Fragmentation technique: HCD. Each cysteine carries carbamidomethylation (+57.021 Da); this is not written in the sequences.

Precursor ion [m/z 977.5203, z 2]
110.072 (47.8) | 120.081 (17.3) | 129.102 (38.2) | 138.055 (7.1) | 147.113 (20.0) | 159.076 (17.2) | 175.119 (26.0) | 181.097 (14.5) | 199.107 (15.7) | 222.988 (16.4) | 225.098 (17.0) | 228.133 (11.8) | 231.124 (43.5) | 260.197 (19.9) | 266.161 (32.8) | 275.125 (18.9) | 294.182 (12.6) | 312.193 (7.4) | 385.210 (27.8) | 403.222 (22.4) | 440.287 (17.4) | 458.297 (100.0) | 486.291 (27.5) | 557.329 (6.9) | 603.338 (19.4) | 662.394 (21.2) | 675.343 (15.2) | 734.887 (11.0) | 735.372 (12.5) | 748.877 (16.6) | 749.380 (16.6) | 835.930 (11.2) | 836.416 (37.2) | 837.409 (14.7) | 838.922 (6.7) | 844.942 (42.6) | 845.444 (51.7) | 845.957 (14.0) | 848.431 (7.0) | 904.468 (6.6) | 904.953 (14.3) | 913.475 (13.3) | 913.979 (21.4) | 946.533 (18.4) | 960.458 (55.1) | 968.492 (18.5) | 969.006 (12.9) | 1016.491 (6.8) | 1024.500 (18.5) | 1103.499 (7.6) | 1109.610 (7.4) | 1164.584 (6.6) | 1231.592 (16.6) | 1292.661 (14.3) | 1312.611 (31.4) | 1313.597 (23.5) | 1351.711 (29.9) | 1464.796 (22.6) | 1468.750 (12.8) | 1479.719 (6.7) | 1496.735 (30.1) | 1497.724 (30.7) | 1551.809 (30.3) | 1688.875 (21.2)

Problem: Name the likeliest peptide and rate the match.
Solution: {"KHHSLGGQYGVQGFPTIK": "secure"}

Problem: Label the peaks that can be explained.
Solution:
110.072: imm(H)
120.081: imm(F)
129.102: y1-H2O
147.113: y1
181.097: internal PT-H2O
199.107: internal PT
225.098: internal HS
228.133: internal VQ
260.197: y2
266.161: b2
275.125: internal HH
294.182: internal PTI-H2O
312.193: internal PTI
385.210: b3-H2O
403.222: b3
440.287: y4-H2O
458.297: y4
603.338: b5
662.394: y6
675.343: b13^2+
748.877: b14^2+
749.380: b14^2+ 13C
835.930: y16-H2O^2+
836.416: y16-NH3^2+
838.922: b16-H2O^2+
844.942: y16^2+
845.444: b8
904.468: b17^2+
904.953: y17-NH3^2+
913.475: y17^2+
913.979: y17^2+ 13C
946.533: y9
969.006: p-NH3^2+
1109.610: y10
1164.584: b11
1292.661: b12
1351.711: y13
1464.796: y14
1468.750: a14
1479.719: b14-NH3
1496.735: b14
1551.809: y15
1688.875: y16

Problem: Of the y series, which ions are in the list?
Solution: y1, y2, y4, y6, y9, y10, y13, y14, y15, y16 and y17.

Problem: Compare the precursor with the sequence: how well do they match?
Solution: Calc. m/z 977.5183, error +2.0 ppm.

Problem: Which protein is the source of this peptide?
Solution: Protein disulfide-isomerase A6 (PDIA6, Q15084), residues 85 to 102.